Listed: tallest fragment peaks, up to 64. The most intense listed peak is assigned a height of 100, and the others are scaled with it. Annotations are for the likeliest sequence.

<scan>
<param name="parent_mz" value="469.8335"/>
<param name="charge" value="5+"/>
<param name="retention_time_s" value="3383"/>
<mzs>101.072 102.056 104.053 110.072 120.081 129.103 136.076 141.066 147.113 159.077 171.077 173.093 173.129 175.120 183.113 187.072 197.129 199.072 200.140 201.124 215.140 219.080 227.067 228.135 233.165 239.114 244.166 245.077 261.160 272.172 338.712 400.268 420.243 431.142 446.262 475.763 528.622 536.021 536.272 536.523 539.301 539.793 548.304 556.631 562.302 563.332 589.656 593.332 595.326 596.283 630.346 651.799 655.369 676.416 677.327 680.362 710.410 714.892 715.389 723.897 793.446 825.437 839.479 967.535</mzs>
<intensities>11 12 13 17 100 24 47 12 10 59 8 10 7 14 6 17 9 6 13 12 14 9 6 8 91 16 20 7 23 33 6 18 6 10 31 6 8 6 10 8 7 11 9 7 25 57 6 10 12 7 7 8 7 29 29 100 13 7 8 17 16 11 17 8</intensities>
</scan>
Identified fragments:
mz,ion
175.120,y1
272.172,y2
400.268,y3
563.332,y4
676.416,y5
338.712,y5(2+)
839.479,y6
420.243,y6(2+)
967.535,y7
548.304,y8(2+)
655.369,y10(2+)
723.897,y11(2+)
528.622,y12(3+)
562.302,y13(3+)
595.326,y14(3+)
187.072,b2
431.142,b4
475.763,y7-NH3(2+)
539.793,y8-NH3(2+)
714.892,y11-H2O(2+)
715.389,y11-NH3(2+)
159.077,a2
101.072,imm. Q
102.056,imm. E
104.053,imm. M
110.072,imm. H
136.076,imm. Y
Peptide candidates:
1. DAEDMVTHHTLQQYLYKPR: confident, 99%
Molecular formula: C103H157N29O32S | Intensity explained: 41% | Backbone bonds with an ion: 15 of 18 | Residues the ladder does not order: D1-A2, E3-D4, T10-L11

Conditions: Species: Homo sapiens. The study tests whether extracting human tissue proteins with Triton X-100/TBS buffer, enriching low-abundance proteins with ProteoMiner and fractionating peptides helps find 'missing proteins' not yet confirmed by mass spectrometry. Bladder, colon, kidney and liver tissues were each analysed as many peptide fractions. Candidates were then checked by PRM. Recorded for this sample: material: kidney tissue; method: LC-MS/MS, Q Exactive HF. Protease used: trypsin. Ions fragmented via HCD.